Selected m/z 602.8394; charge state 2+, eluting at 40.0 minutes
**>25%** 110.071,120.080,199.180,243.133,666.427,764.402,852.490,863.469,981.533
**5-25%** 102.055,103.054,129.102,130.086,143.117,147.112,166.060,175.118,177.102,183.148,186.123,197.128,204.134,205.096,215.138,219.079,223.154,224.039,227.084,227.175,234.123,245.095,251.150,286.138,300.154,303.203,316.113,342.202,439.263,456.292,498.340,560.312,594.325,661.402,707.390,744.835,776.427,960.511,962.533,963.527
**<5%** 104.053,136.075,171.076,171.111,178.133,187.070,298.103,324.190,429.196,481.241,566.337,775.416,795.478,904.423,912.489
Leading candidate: ELVVGFGTQVR (99%)
Modified residues: none
Elemental formula: C54H89N15O16
Calculated mass: 1203.6612 Da
Mass error: +2.6 ppm
Explained intensity: 28%
Neutral mass: 1203.664 Da
Peaks accounted for: 175.118 [y1], 560.312 [y5], 764.402 [y7], 863.469 [y8], 962.533 [y9], 243.133 [b2], 342.202 [b3], 324.190 [b3-H2O], 102.055 [a1], 215.138 [a2], 594.325 [precursor-NH3 2+], 120.080 [F immonium]

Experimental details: For digestion, trypsin was used. Acquisition was done on Q Exactive HF.